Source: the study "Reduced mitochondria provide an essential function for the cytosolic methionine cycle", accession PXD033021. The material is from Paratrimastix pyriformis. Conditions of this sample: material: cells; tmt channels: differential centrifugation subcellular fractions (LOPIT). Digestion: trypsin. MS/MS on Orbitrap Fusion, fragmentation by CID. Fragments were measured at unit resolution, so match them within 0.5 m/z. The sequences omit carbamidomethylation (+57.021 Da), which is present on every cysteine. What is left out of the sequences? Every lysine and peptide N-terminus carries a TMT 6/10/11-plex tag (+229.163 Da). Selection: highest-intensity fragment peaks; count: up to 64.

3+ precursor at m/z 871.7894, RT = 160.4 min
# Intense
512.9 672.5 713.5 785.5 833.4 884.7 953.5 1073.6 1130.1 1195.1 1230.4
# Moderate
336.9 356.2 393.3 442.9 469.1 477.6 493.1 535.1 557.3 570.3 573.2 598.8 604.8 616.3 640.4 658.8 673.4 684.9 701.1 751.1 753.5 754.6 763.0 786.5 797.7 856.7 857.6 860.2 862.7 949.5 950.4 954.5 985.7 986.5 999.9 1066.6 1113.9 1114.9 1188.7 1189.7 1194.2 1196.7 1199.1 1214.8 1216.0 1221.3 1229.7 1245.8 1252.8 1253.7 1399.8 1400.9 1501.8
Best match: TGANVIVTGATFGEIAEHFIEAH - 0.99
Chemical formula: C115[13C]4H182N29[15N]O36
Error: +1.0 ppm
Source protein: CCT-theta (PAPYR_2880, A0ABQ8UNA1)
Protein positions: 275-297
Neutral mass: 2612.346 Da
Termini: one end was not made by the enzyme
Peak assignments: 336.9 -> b5++, 356.2 -> y3, 393.3 -> b6++, 442.9 -> b7++, 477.6 -> y8++, 616.3 -> y5, 672.5 -> b5, 673.4 -> b5 M+1, 751.1 -> y13++, 753.5 -> y6, 754.6 -> y6 M+1, 785.5 -> b6, 856.7 -> y16-H2O++ or a7, 884.7 -> b7, 953.5 -> y8, 985.7 -> b8, 986.5 -> b8 M+1, 999.9 -> b18++, 1066.6 -> y9, 1113.9 -> y21++ or b10, 1194.2 -> b21++, 1196.7 -> b11-H2O, 1214.8 -> b11, 1216.0 -> b11 M+1, 1229.7 -> b22++, 1252.8 -> y11, 1253.7 -> y11 M+1, 1399.8 -> y12, 1400.9 -> b13-H2O